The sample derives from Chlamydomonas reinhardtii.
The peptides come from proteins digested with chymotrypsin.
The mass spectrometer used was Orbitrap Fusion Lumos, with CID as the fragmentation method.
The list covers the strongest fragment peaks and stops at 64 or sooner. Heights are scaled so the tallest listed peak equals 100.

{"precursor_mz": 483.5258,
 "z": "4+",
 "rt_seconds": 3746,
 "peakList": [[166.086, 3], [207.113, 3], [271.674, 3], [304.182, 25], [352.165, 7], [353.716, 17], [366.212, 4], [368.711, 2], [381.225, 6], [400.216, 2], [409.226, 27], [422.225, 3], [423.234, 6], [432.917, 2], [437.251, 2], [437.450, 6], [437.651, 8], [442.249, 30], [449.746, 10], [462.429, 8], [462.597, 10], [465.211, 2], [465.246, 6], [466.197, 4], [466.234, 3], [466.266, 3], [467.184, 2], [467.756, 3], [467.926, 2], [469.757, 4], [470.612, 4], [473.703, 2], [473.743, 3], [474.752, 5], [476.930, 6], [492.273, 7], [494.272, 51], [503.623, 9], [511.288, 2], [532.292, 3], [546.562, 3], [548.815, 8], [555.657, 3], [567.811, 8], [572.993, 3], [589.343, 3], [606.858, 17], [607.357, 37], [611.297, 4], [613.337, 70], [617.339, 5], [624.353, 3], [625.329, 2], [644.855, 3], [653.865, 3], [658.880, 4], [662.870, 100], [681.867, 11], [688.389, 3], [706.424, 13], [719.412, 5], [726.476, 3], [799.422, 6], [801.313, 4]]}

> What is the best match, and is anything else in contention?
- ARLTREQQLEVIARTF, probability 99%

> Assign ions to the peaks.
662.870  b11 2+
613.337  b10 2+
494.272  y4
607.357  y5
442.249  b11 3+
409.226  b10 3+
304.182  y5 2+
353.716  y6 2+
706.424  y6
503.623  b13 3+
548.815  b9 2+
492.273  b8 2+
423.234  y3
719.412  b12 2+
366.212  b9 3+
166.086  y1
589.343  b15 3+
653.865  b11-H2O 2+
466.266  y8-NH3 2+
555.657  b14 3+

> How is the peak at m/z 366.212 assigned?
Ion: b9 3+. m/z: 366.212. Corresponds to the first 9 residues (ARLTREQQL), charge 3+.